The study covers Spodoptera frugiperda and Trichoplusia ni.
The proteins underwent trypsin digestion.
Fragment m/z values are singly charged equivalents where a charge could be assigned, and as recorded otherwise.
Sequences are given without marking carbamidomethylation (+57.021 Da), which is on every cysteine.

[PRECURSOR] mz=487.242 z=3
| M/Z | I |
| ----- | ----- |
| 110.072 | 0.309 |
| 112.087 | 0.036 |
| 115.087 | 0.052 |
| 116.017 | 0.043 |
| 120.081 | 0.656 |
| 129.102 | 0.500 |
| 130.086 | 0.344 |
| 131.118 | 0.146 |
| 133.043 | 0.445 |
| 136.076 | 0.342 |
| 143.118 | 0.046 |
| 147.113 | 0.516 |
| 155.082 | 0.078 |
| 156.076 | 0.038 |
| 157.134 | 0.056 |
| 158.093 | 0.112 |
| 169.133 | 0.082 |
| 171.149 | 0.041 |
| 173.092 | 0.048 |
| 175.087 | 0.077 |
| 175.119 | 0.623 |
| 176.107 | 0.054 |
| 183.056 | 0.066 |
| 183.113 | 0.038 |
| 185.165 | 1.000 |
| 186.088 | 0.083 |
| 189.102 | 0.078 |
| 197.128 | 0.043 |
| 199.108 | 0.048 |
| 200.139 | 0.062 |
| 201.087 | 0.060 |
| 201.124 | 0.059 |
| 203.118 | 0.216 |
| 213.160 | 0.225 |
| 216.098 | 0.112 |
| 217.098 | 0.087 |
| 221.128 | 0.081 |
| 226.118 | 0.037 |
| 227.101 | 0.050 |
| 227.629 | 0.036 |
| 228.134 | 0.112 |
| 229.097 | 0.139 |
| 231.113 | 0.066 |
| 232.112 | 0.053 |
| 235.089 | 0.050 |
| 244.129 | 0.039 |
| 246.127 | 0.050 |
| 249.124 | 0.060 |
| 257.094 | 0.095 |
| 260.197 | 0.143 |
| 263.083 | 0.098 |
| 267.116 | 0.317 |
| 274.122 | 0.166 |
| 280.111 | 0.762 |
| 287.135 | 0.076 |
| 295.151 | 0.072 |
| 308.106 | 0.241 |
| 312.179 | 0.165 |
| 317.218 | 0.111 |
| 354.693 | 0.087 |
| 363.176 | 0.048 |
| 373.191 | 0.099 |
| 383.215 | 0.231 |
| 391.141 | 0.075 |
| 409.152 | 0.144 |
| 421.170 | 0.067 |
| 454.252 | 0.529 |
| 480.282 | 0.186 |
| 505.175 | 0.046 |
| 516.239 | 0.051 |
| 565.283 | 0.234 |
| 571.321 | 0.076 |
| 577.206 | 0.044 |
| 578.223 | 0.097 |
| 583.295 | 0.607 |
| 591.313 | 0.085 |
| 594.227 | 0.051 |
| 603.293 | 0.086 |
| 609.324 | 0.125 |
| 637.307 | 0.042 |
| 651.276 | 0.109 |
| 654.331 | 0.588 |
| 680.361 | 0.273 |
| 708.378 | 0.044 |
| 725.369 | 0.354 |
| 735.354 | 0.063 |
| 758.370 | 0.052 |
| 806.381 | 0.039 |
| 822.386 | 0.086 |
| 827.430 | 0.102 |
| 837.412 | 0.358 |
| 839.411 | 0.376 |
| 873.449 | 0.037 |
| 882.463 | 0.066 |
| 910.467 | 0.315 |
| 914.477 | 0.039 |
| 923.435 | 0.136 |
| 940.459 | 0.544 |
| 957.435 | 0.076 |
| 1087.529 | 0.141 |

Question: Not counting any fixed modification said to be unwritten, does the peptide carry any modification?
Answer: The answer is no.

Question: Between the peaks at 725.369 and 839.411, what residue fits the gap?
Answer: The two peaks differ by 114.042; this matches asparagine (N), residue mass 114.043.

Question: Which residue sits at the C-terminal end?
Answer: R (arginine).

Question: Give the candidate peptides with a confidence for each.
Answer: VLCFTNAAEAAHR
P(correct): 99%

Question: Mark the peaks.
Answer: 175.119 [y(1)]; 312.179 [y(2)]; 383.215 [y(3)]; 454.252 [y(4)]; 227.629 [y(4)++]; 583.295 [y(5)]; 654.331 [y(6)]; 725.369 [y(7)]; 839.411 [y(8)]; 940.459 [y(9)]; 1087.529 [y(10)]; 213.160 [b(2)]; 373.191 [b(3)]; 735.354 [b(6)]; 806.381 [b(7)]; 158.093 [y(1)-NH3]; 295.151 [y(2)-NH3]; 565.283 [y(5)-H2O]; 637.307 [y(6)-NH3]; 822.386 [y(8)-NH3]; 923.435 [y(9)-NH3]; 603.293 [b(5)-H2O]; 185.165 [a(2)]; 173.092 [int(AE-CO)]; 186.088 [int(NA)]; 201.087 [int(AE)]; 216.098 [int(TN)]; 221.128 [int(FT-CO)]; 231.113 [int(FT-H2O)]; 246.127 [int(LC-CO)]; 249.124 [int(FT)]; 274.122 [int(LC)]; 280.111 [int(CF-CO)]; 287.135 [int(TNA)]; 308.106 [int(CF)]; 391.141 [int(CFT-H2O)]; 409.152 [int(CFT)]; 110.072 [immonium H]; 112.087 [immonium R-NH3]; 120.081 [immonium F]; 133.043 [immonium C(cam)]